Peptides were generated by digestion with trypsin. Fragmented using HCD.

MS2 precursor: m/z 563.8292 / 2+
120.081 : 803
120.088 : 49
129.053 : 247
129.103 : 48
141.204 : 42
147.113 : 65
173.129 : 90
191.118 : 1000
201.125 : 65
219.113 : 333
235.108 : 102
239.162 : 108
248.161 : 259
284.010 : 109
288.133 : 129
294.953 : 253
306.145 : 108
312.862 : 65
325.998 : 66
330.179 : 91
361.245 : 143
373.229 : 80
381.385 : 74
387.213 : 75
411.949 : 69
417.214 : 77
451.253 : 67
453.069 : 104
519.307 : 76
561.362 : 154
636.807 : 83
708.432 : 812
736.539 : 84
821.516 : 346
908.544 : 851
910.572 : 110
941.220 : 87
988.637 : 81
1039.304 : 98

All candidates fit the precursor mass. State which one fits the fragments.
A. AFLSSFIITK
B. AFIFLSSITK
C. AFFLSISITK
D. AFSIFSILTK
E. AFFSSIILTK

D, AFSIFSILTK. Count of matched b and y ions: 6 for A, 5 for B, 6 for C, 9 for D and 5 for E.

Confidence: 99%
Ion assignments:
- 147.113: y1
- 248.161: y2
- 361.245: y3
- 561.362: y5
- 708.432: y6
- 821.516: y7
- 908.544: y8
- 219.113: b2
- 306.145: b3
- 129.103: y1-H2O
- 519.307: y9-H2O^2+
- 288.133: b3-H2O
- 191.118: a2
- 173.129: int(SI-CO)
- 201.125: int(SI)
- 235.108: int(FS)
- 120.081: immonium F